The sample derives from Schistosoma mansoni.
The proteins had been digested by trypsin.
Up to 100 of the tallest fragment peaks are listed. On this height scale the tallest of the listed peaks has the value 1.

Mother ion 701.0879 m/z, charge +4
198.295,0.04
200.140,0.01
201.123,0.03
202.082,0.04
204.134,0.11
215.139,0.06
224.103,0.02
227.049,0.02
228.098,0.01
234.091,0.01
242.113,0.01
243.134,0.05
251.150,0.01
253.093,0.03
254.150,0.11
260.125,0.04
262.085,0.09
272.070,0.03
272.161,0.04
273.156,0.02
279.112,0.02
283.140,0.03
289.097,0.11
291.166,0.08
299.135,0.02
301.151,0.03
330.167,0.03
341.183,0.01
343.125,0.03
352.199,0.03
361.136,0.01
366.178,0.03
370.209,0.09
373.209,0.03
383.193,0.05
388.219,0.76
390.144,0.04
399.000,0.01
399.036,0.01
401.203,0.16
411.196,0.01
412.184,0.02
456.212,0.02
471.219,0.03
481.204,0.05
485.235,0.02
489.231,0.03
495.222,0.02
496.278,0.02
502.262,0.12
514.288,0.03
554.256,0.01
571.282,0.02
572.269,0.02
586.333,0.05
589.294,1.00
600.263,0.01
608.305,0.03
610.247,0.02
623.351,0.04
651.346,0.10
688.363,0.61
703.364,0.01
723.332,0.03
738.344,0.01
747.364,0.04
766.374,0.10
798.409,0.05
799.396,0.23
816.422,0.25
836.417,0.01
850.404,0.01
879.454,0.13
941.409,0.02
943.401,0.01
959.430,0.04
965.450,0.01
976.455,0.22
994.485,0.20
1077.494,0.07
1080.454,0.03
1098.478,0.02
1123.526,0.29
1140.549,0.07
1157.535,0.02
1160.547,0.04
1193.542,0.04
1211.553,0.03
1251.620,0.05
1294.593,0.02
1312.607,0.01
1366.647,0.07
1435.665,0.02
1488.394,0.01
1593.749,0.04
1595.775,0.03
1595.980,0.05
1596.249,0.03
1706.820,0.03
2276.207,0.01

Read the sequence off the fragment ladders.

With m/z 701.0879 and charge 4+, the precursor has a neutral mass of 2800.322 Da.

y ladder from the C-terminus, baseline water + proton = 19.018:
y2 204.134: +185.116 = a gap consistent with G + K
y3 291.166: +87.032 = S
y4 388.219: +97.053 = P
y5 502.262: +114.043 = N
y6 589.294: +87.032 = S
y7 688.363: +99.069 = V
y8 816.422: +128.059 = Q
y9 976.455: +160.033 = C(+57.02)
y10 1077.494: +101.039 = T
Delta (MH+ - last y): 1723.84 = an unresolved gap

b-ion ladder, read starting at the N-terminus, from a single proton (1.007):
b? 272.161: +271.154 = an unresolved gap
b? 401.203: +129.042 = E
b? 514.288: +113.085 = L/I
b? 651.346: +137.058 = H
b? 766.374: +115.028 = D
b? 879.454: +113.080 = L/I
b? 994.485: +115.031 = D
b? 1123.526: +129.041 = E
b? 1251.620: +128.094 = K
b? 1366.647: +115.027 = D

The complement of y 1077.494 lies 358.20 from b 1366.647: an unresolved gap

So far the sequence reads {271.154}ELHDLDEKD{358.20}TC(+57.02)QVSNPS{185.116}, with masses in place of the unread parts. L is written for L/I.

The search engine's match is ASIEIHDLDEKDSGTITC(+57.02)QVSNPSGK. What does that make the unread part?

The gap of 271.154 is ASI, calculated 271.153.
The gap of 358.20 is SGTI, calculated 358.185.
The gap of 185.116 is GK, calculated 185.116.
The whole peptide comes to 2800.319 Da, against 2800.322 measured.

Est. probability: 99%
Labelled peaks: 589.294 y6, 388.219 y4, 688.363 y7, 1123.526 b10, 816.422 y8, 799.396 y8-NH3, 976.455 y9, 994.485 b9, 401.203 b4, 879.454 b8, 502.262 y5, 204.134 y2, 254.150 b3-H2O, 289.097 int. C(+57.02)Q, 651.346 b6, 766.374 b7, 370.209 y4-H2O, 262.085 int. TC(+57.02), 291.166 y3, 1077.494 y10, 1366.647 b12, 215.139 int. TI, 243.134 int. IE, 1251.620 b11, 798.409 y8-H2O, 481.204 int. HDLD, 383.193 b4-H2O, 1593.749 b15-H2O, 272.161 b3, 623.351 a6, 390.144 int. TC(+57.02)Q, 202.082 int. SN, 959.430 y9-NH3, 283.140 int. VSN-H2O, 201.123 int. SI, 330.167 int. SIE, 1706.820 b16-H2O, 514.288 b5, 373.209 a4, 301.151 int. VSN, 253.093 int. HD, 366.178 int. IHD, 273.156 y3-H2O, 299.135 int. SNP, 224.103 int. PSG-H2O, 571.282 y6-H2O, 572.269 y6-NH3, 485.235 b13+++, 496.278 b5-H2O, 495.222 int. EIHD, 251.150 int. IH, 361.136 int. DSGT, 242.113 int. PSG, 234.091 int. TC(+57.02)-CO